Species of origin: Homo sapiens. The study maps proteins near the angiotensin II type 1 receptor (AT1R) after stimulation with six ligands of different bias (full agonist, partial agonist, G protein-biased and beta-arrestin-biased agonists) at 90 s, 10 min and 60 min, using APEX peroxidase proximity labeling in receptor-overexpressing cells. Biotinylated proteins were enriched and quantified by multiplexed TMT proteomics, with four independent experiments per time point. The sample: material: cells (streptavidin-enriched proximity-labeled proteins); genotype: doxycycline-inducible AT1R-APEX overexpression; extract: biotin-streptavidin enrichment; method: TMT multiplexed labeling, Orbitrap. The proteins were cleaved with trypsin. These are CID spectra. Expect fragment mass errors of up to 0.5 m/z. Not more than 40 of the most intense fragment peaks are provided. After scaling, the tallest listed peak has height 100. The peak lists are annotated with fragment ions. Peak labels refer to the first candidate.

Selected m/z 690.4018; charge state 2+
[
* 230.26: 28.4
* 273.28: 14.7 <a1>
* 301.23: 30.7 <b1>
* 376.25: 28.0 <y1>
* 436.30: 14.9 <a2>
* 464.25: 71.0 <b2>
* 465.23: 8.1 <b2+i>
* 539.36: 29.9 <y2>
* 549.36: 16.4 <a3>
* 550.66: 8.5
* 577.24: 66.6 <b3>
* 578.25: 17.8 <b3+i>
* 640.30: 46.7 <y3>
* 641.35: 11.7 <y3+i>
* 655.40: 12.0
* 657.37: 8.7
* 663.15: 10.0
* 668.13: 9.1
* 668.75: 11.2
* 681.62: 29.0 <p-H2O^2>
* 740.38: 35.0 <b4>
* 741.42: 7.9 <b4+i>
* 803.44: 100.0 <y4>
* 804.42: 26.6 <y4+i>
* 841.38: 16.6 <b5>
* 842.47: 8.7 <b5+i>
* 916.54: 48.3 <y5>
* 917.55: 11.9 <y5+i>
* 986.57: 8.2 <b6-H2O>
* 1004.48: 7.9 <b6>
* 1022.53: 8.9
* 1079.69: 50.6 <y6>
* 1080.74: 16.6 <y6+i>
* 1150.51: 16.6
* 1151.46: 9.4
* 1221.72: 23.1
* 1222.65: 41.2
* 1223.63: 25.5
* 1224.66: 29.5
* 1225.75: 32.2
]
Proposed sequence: (+229.16)-AYIYTYK(+229.16)
Estimated probability: 0.99
PTMs: a TMT 6/10/11-plex tag on the N-terminus and a TMT 6/10/11-plex tag on K7
Calculated mass: 1378.7902 Da
Mass error: -0.9 ppm
Intensity explained: 73%
Cleavages seen: 6 of 6
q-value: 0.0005
Source protein: Cell death-inducing p53-target protein 1 (CDIP1, Q9H305)
Residues: 199-205
Observed mass: 1378.789 Da